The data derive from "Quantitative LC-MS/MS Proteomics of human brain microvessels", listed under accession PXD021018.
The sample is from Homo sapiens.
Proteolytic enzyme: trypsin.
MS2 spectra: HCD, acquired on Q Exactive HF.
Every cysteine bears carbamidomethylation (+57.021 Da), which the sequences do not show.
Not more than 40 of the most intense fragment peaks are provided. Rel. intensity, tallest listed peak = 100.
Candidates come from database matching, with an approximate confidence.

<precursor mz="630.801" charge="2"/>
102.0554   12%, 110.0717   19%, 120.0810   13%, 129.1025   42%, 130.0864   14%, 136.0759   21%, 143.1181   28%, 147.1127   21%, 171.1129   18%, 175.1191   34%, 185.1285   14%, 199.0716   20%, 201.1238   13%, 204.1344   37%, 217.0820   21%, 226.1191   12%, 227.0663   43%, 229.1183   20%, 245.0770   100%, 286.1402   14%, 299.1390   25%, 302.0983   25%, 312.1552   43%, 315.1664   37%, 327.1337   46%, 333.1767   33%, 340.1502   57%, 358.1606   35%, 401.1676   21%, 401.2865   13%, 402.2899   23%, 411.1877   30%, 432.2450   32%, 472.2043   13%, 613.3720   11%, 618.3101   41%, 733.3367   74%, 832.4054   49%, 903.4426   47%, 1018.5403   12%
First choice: EDIAVN[+0.9840]GEVEGK
Confidence: 0.99
Modified residues: deamidation on N6; Chemical formula: C52H85N13O23; Calculated mass: 1259.5881 Da; Backbone bonds with an ion: 9 of 11; Protein match: Neurofilament medium polypeptide (NEFM, P07197); Residues: 798-809; Protein's organism: Homo sapiens; Measured neutral mass: 1259.587 Da
Fragment matches: 102.06 a1, 129.10 y1-18, 130.09 y1-17, 143.12 internal AV-28, 147.11 y1, 171.11 internal AV, 185.13 internal IA, 201.12 internal DI-28, 204.13 y2, 217.08 a2, 227.07 b2-18, 229.12 internal DI, 245.08 b2, 286.14 internal AVN[+0.9840], 302.10 internal N[+0.9840]GE, 315.17 y3-18, 333.18 y3, 340.15 b3-18, 358.16 b3, 401.17 internal VN[+0.9840]GE, 411.19 b4-18, 432.25 y4, 618.31 y6, 733.34 y7, 832.41 y8, 903.44 y9